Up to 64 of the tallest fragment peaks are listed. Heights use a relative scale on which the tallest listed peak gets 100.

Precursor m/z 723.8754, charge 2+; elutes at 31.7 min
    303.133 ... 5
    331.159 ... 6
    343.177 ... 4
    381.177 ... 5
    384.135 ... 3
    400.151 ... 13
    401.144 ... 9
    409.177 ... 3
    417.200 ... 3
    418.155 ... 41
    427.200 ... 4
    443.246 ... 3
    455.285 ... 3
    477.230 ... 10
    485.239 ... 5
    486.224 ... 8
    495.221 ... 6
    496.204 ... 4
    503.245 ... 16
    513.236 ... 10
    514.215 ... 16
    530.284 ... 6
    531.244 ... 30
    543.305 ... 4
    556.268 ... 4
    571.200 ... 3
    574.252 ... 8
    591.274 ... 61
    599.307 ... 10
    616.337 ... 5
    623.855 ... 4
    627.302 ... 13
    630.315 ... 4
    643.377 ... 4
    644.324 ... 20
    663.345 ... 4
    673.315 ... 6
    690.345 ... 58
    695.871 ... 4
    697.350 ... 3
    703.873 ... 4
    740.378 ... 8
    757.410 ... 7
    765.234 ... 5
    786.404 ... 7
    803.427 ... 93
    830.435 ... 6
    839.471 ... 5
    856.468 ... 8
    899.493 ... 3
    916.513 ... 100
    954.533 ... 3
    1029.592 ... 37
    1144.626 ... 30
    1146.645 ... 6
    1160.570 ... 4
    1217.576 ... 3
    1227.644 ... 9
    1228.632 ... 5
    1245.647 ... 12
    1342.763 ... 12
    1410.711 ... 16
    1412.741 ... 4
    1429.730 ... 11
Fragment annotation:
  916.513 y8
  803.427 y7
  591.274 y5
  690.345 y6
  418.155 b4
  1029.592 y9
  1144.626 y10
  531.244 b5
  644.324 b6
  503.245 a5
  514.215 b5-NH3
  627.302 b6-NH3
  400.151 b4-H2O
  1245.647 y11
  513.236 b5-H2O
  477.230 y4
  1227.644 y11-H2O
  574.252 y5-NH3
  740.378 b7-NH3
  856.468 b8
  786.404 y7-NH3
  757.410 b7
  673.315 y6-NH3
  1228.632 y11-NH3
  303.133 b3
  899.493 y8-NH3
  417.200 internal STDI
  455.285 internal DIIL
Rank 1: NSTDIILVNTNDK (almost certain, 99%)
Mods: none; Precursor error: +0.0 ppm; Matched intensity: 77%; Bond coverage: 8 of 12; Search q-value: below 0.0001; Protein's organism: Flavobacterium johnsoniae; Measured neutral mass: 1445.736 Da; Residues the ladder does not order: N1-S2, T10-K13

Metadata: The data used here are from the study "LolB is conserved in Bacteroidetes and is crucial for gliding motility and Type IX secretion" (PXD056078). Taxonomy: Flavobacterium johnsoniae. Protease used: trypsin. Instrument of acquisition: timsTOF Pro.